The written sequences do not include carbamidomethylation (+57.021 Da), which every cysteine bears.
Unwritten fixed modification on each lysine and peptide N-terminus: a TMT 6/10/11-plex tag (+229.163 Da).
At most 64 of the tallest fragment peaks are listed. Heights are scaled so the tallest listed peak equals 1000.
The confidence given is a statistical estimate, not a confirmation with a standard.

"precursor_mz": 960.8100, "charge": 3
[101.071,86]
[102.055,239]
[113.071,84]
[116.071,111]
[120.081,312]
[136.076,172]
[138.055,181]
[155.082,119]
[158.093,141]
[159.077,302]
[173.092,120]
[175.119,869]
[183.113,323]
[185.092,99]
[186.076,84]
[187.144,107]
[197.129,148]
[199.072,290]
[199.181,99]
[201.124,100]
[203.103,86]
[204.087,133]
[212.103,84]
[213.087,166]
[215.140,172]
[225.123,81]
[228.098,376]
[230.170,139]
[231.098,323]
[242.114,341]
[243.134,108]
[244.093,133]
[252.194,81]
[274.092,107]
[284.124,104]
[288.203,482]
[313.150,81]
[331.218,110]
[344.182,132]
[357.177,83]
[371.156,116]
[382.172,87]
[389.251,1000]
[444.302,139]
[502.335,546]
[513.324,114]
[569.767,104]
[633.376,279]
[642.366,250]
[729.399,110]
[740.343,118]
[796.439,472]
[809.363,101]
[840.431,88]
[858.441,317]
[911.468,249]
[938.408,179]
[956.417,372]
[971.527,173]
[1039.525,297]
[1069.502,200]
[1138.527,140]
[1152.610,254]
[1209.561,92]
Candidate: TIS[Phospho]ESELSASATELLQDYMLTLR 99%
PTMs: phosphorylation on S3; Matched intensity: 77%; Cleavages seen: 14 of 22; Protein: Cerebral cavernous malformations 2 protein (CCM2, Q9BSQ5); Protein positions: 285-307; Organism: Homo sapiens; Precursor neutral mass: 2879.408 Da; Stretches of unproven order: S3-E4, S5-E6, S8-L14
Identified fragments:
101.071	imm Q
102.055	imm E
136.076	imm Y
155.082	internal AT-H2O
158.093	y1-NH3
159.077	internal SA
173.092	internal AT
175.119	y1
183.113	internal LS-H2O
187.144	internal LT-CO
197.129	internal LT-H2O
201.124	internal LS
203.103	internal TE-CO
213.087	internal TE-H2O
215.140	internal LT
225.123	internal EL-H2O
230.170	intact tag
231.098	internal TE
243.134	internal EL
244.093	internal QD
288.203	y2
331.218	b1
344.182	internal TEL
357.177	internal LQD
389.251	y3
444.302	b2
502.335	y4
513.324	b3-H3PO4
633.376	y5
642.366	b4-H3PO4
729.399	b5-H3PO4
740.343	b4
796.439	y6
809.363	b5-H2O
858.441	b6-H3PO4
911.468	y7
938.408	b6-H2O
956.417	b6
971.527	b7-H3PO4
1039.525	y8
1069.502	b7
1138.527	b8-H2O
1152.610	y9
1209.561	b9-H2O

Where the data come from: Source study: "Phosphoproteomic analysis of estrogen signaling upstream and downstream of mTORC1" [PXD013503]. The sample comes from Homo sapiens. Experimental condition: strain: MCF-7; material: cells; mixed conditions: estrogen; estrogen plus rapamycin. Acquired on Q Exactive.